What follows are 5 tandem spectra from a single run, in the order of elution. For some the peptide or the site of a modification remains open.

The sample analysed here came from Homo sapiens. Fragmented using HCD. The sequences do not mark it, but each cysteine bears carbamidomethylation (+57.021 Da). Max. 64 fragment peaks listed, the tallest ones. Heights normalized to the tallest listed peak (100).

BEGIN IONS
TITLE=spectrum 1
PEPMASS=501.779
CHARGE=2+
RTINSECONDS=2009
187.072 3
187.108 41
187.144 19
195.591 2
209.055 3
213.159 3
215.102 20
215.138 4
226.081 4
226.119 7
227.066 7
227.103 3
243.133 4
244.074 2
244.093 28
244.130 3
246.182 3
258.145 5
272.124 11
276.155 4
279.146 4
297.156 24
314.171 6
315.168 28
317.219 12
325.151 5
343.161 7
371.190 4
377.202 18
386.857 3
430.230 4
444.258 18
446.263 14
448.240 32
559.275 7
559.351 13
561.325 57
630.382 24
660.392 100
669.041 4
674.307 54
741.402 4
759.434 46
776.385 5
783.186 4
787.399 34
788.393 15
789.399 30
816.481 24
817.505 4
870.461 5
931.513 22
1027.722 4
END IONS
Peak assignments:
276.155  y(2)
377.202  y(3)
448.240  y(4)
561.325  y(5)
660.392  y(6)
816.481  y(8)
931.513  y(9)
187.072  b(2)
244.093  b(3)
343.161  b(4)
258.145  y(2)-H2O
430.230  y(4)-H2O
226.081  b(3)-H2O
227.066  b(3)-NH3
325.151  b(4)-H2O
315.168  a(4)
272.124  int. N(+0.98)GV
371.190  int. N(+0.98)GVV
Shortlist: {"AN(+0.98)GVVLATEK": "near certain"}

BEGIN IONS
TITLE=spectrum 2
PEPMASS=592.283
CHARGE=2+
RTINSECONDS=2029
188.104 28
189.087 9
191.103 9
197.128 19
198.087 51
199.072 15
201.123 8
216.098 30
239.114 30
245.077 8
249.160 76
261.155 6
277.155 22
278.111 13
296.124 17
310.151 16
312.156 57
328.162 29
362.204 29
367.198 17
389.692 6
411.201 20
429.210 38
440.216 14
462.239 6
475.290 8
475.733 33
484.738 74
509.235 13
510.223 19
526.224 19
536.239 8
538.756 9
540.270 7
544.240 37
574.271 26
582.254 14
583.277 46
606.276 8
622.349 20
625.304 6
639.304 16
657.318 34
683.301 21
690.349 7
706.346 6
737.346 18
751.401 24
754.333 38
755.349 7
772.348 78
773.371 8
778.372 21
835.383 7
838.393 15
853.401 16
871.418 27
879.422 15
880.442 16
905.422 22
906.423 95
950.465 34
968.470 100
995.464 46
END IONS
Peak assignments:
191.103  y(2)
328.162  y(3)
429.210  y(4)
544.240  y(5)
657.318  y(6)
772.348  y(7)
871.418  y(8)
968.470  y(9)
484.738  y(9)^2
216.098  b(2)
310.151  y(3)-H2O
411.201  y(4)-H2O
526.224  y(5)-H2O
639.304  y(6)-H2O
754.333  y(7)-H2O
853.401  y(8)-H2O
950.465  y(9)-H2O
475.733  y(9)-H2O^2
198.087  b(2)-H2O
199.072  b(2)-NH3
296.124  b(3)-NH3
509.235  b(5)-H2O
510.223  b(5)-NH3
737.346  b(7)-H2O
838.393  b(8)-H2O
538.756  b(10)-H2O^2
188.104  a(2)
583.277  precursor-H2O^2
197.128  int. PV
239.114  int. TH
312.156  int. PVD
540.270  int. PVDID
Shortlist: {"QSPVDIDTHTA": "near certain"}

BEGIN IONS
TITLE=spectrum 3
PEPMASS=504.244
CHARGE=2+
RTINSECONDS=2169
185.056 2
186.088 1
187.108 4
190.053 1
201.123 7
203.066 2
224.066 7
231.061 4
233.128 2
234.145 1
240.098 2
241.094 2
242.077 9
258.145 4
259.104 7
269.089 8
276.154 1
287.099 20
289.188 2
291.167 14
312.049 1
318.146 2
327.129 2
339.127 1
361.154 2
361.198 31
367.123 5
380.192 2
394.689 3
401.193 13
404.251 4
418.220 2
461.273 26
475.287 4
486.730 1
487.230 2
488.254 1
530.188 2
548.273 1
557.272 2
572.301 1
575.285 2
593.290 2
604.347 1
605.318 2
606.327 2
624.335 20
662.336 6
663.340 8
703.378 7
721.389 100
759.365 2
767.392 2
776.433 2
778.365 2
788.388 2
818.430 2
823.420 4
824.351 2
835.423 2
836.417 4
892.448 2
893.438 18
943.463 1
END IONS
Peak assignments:
234.145  y(2)
291.167  y(3)
404.251  y(4)
461.273  y(5)
624.335  y(6)
721.389  y(7)
361.198  y(7)^2
418.220  y(8)^2
892.448  y(9)
287.099  b(3)
606.327  y(6)-H2O
703.378  y(7)-H2O
269.089  b(3)-H2O
367.123  b(4)-NH3
530.188  b(5)-NH3
259.104  a(3)
258.145  int. LGS
318.146  int. PYG
488.254  int. PYGLG
575.285  int. PYGLGS
Shortlist: {"N(+0.98)GNPYGLGSK": "likely", "NGN(+0.98)PYGLGSK": "long shot"}
The fragments leave the site open.

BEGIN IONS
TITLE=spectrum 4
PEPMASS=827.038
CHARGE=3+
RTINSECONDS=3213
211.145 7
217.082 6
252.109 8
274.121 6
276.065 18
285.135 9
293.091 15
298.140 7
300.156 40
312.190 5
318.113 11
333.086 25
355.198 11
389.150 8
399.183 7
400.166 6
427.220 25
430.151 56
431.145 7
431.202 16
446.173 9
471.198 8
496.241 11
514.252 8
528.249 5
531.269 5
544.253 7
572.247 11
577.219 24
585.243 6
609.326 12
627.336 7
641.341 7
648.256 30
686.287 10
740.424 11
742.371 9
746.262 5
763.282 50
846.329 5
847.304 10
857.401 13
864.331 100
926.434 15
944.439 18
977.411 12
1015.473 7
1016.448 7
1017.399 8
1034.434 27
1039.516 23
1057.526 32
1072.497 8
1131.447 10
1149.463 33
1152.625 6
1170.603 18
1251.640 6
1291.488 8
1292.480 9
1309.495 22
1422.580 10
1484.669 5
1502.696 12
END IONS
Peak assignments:
293.091  y(2)
430.151  y(3)
577.219  y(4)
648.256  y(5)
763.282  y(6)
864.331  y(7)
977.411  y(8)
1034.434  y(9)
1149.463  y(10)
1309.495  y(11)
1422.580  y(12)
300.156  b(3)
528.249  b(5)
857.401  b(8)
944.439  b(9)
1057.526  b(10)
1170.603  b(11)
1502.696  b(14)
276.065  y(2)-NH3
746.262  y(6)-NH3
847.304  y(7)-NH3
1131.447  y(10)-H2O
1291.488  y(11)-H2O
1016.448  y(18)-NH3^2
926.434  b(9)-H2O
1039.516  b(10)-H2O
1484.669  b(14)-H2O
211.145  int. PL
217.082  int. TD
252.109  int. HN
274.121  int. LC
285.135  int. FH
312.190  int. PLT
318.113  int. GEM
333.086  int. CDG
389.150  int. LCD
427.220  int. PLTD
446.173  int. LCDG
471.198  int. DAFH
514.252  int. PLTDS
627.336  int. PLTDSI
1292.480  y(11)-H2O iso1
Shortlist: {"IGEMPLTDSILCDGLTDAFHNC": "near certain"}

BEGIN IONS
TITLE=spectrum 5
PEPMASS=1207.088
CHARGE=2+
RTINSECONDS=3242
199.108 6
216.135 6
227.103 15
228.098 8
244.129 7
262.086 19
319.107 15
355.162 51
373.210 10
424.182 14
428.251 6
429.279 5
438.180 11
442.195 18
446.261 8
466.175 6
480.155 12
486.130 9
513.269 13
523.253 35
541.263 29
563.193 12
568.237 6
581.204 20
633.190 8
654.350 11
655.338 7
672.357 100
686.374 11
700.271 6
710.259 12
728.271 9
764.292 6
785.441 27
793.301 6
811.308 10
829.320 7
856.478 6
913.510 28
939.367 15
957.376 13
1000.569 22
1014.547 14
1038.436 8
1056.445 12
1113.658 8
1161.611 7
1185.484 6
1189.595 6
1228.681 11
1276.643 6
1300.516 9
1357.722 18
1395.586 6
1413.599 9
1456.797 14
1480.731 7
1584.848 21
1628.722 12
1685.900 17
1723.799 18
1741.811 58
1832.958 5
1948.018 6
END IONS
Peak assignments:
446.261  y(4)
672.357  y(6)
785.441  y(7)
1000.569  y(9)
1113.658  y(10)
1228.681  y(11)
1357.722  y(12)
1456.797  y(13)
1584.848  y(15)
1685.900  y(16)
1832.958  y(17)
262.086  b(2)
319.107  b(3)
466.175  b(4)
581.204  b(5)
728.271  b(6)
829.320  b(7)
957.376  b(9)
1056.445  b(10)
1185.484  b(11)
1300.516  b(12)
1413.599  b(13)
1628.722  b(15)
1741.811  b(16)
428.251  y(4)-H2O
654.350  y(6)-H2O
563.193  b(5)-H2O
710.259  b(6)-H2O
811.308  b(7)-H2O
939.367  b(9)-H2O
1038.436  b(10)-H2O
1395.586  b(13)-H2O
1723.799  b(16)-H2O
438.180  a(4)
700.271  a(6)
199.108  int. PE-CO
216.135  int. SK
227.103  int. PE
355.162  int. PEQ
442.195  int. PEQS
480.155  int. CGFD
541.263  int. PEQSV
Shortlist: {"TCGFDFTGAVEDISKIPEQSVL": "near certain"}